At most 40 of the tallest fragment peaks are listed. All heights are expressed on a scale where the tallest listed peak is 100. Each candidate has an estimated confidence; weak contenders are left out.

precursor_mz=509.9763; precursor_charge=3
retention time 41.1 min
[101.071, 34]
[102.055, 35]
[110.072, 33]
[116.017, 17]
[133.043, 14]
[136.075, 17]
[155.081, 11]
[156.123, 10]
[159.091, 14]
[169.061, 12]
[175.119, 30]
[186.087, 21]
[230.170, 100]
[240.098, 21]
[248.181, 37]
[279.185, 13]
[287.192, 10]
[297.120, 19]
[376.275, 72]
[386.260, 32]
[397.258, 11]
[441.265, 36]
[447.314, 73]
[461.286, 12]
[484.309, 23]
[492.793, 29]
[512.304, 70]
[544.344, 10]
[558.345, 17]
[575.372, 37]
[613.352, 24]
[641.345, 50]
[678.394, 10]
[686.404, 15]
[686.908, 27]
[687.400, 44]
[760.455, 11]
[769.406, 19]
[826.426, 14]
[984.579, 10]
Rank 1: WK(+229.16)PK(+229.16)NSPGR, probability 25%; or something else, probability 75%
Fragment ions:
- y1, 175.119
- y7, 984.579
- y7^2+, 492.793
- b2, 544.344
- imm(W), 159.091
- tag ion, 230.170

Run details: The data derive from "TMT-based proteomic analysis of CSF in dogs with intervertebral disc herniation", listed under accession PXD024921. Species sampled: Canis lupus familiaris. The sample: material: cerebrospinal fluid; multiplexed groups: intervertebral disc herniation and healthy control, with pooled internal standard. The peptides come from proteins digested with trypsin. Mass spectrometer: Q Exactive Plus.